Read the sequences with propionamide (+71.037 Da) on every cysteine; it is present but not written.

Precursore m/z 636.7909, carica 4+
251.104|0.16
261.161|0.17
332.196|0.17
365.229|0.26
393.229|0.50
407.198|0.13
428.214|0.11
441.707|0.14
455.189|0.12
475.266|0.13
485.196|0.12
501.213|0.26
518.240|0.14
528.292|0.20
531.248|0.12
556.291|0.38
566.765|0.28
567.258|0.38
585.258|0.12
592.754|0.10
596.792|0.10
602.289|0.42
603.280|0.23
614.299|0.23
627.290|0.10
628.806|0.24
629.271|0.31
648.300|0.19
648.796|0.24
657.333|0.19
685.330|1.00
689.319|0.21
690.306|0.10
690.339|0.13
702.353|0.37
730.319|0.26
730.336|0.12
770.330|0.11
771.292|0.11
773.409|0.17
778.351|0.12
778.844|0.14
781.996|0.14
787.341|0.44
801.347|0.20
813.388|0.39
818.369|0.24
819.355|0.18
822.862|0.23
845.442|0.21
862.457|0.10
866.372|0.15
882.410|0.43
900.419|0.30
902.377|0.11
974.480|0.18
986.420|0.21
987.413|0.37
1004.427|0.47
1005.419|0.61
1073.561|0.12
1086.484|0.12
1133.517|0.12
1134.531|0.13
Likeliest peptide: AIAHYEQSADYYKGEESNS[-18.0106]SANK
Chance of being right: 40%
Alternative assignments: AIAHYEQSADYYKGEESNSS[-18.0106]ANK (40%); something else (20%)
The doubt is over which residue is modified.
Fragment matches (best match): b6 at 685.330; b4 at 393.229; y10 at 1004.427; y14²⁺ at 787.341; b8-H2O at 882.410; y6 at 602.289; b7 at 813.388; b5 at 556.291; b8 at 900.419; y11²⁺ at 566.765; a4 at 365.229; y12²⁺+i at 648.796; y8 at 818.369; y15²⁺ at 822.862; y7 at 689.319; y10-H2O at 986.420; a5 at 528.292; y12²⁺ at 648.300; a6 at 657.333; y3 at 332.196; y16²⁺ at 866.372; b8-H2O²⁺ at 441.707; b7²⁺ at 407.198; b10 at 1086.484; y6-NH3 at 585.258

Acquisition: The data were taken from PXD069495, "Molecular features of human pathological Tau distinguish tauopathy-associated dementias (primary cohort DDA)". Origin (species): Homo sapiens. The proteins had been digested by trypsin. These spectra were measured on timsTOF Pro.